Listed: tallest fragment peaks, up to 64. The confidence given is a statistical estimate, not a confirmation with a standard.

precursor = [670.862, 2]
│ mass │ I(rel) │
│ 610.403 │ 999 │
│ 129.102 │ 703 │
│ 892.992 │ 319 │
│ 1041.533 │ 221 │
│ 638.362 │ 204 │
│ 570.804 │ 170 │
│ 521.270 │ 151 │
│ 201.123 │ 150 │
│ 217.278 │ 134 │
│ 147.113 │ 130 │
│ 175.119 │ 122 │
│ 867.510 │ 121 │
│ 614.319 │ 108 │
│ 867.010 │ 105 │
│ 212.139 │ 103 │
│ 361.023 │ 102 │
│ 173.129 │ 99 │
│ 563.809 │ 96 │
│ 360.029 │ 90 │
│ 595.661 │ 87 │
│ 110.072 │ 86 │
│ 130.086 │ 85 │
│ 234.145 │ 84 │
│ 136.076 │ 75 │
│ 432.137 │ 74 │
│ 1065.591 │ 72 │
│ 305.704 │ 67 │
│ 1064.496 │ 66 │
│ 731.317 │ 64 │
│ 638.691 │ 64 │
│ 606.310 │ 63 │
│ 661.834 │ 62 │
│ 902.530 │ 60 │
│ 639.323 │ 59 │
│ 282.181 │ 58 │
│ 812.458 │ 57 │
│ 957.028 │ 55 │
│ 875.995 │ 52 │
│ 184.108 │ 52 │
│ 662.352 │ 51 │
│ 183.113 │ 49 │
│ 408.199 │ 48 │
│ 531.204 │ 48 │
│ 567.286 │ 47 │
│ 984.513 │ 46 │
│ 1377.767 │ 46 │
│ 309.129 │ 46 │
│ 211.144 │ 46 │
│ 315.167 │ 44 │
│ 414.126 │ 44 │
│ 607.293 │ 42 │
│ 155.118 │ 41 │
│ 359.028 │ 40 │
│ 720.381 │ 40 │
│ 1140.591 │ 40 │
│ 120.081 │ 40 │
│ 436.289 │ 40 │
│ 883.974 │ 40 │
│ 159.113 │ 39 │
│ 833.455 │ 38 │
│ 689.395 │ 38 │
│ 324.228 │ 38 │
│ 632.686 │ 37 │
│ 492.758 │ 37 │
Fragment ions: 175.119 y1+ +R | 610.403 y5+ | 812.458 y7+ +SD | 984.513 y9+ +GD | 492.758 y9++ | 1041.533 y10+ +G | 521.270 y10++ | 1140.591 y11+ +V | 570.804 y11++ | 614.319 y12++ +S | 201.123 b2+ +LS | 731.317 b8+ | 183.113 b2-H2O+ | 282.181 b3-H2O+ | 173.129 a2+ | 662.352 precursor-NH3++ | 436.289 int PPLK
Leading candidate: LSVGGDSDPPLKR
Posterior probability: 0.99
Calculated monoisotopic mass: 1339.7096 Da
Share of listed intensity explained: 38%
Cleavages seen: 7 of 12
Protein's organism: Mus musculus
Neutral mass: 1339.709 Da

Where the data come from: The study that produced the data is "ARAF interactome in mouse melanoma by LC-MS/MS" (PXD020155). The sample was taken from Mus musculus. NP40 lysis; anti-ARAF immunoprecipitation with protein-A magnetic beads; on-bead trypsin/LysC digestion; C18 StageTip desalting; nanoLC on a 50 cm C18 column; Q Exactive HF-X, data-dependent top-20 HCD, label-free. Experimental condition: strain: NRAS-mutated mouse melanoma cells; material: cultured melanoma cells; medium: HAM F-12 with 10% fetal bovine serum; extract: anti-ARAF immunoprecipitation, on-bead tryptic digest. Enzyme: trypsin. Run on Q Exactive HF-X, fragmented with HCD.